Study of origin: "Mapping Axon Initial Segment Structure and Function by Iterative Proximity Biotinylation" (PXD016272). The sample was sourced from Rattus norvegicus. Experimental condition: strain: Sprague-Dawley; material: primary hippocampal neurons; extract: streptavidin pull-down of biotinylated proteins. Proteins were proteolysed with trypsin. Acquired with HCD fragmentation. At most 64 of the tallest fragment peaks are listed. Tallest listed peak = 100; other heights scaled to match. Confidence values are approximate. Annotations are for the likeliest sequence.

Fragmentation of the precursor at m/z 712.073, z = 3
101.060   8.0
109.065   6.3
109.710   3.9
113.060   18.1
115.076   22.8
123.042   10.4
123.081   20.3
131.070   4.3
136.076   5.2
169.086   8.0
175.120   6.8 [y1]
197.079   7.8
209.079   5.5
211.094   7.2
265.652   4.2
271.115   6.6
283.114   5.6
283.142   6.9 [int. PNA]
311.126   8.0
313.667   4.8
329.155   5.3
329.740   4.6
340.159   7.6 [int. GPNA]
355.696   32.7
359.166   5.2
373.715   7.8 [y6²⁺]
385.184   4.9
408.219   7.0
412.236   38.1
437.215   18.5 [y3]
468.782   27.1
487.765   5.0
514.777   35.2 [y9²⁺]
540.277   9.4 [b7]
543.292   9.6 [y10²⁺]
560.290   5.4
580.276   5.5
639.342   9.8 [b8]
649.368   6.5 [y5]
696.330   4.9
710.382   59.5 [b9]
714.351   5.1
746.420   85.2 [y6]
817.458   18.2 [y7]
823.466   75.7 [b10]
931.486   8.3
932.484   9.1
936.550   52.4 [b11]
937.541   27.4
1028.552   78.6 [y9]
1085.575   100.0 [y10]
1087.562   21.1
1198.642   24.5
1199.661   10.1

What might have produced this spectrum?
PTGGVGAVALLIGPNAPVIFDR
Match probability: 99%

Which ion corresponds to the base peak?
m/z 1085.575: y10, the last 10 residues (GPNAPVIFDR), charge 1+.

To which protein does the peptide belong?
Hydroxymethylglutaryl-CoA synthase, cytoplasmic (Hmgcs1, P17425), residues 170 to 191.

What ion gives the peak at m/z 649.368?
You are looking at y5 at m/z 649.368, which corresponds to the last 5 residues (VIFDR), charge 1+.

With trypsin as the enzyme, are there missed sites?
Count: 0.